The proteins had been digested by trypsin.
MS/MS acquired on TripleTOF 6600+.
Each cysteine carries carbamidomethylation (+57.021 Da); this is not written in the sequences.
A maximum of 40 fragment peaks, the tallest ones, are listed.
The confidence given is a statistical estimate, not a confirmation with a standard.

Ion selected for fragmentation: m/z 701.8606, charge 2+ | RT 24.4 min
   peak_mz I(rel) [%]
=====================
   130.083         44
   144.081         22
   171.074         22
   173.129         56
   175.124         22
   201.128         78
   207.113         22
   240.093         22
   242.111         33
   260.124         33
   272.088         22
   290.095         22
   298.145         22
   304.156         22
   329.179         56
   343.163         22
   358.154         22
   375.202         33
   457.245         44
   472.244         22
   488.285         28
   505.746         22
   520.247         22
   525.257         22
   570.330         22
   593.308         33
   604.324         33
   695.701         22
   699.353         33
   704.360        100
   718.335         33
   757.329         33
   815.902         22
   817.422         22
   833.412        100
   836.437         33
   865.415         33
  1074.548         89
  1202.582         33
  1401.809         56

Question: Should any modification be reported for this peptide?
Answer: Modifications to report: none.

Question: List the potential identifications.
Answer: SIQQLESEIAER (99%)

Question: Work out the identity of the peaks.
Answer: 304.156 -> y2 | 375.202 -> y3 | 488.285 -> y4 | 704.360 -> y6 | 833.412 -> y7 | 1074.548 -> y9 | 1202.582 -> y10 | 329.179 -> b3 | 457.245 -> b4 | 570.330 -> b5 | 173.129 -> a2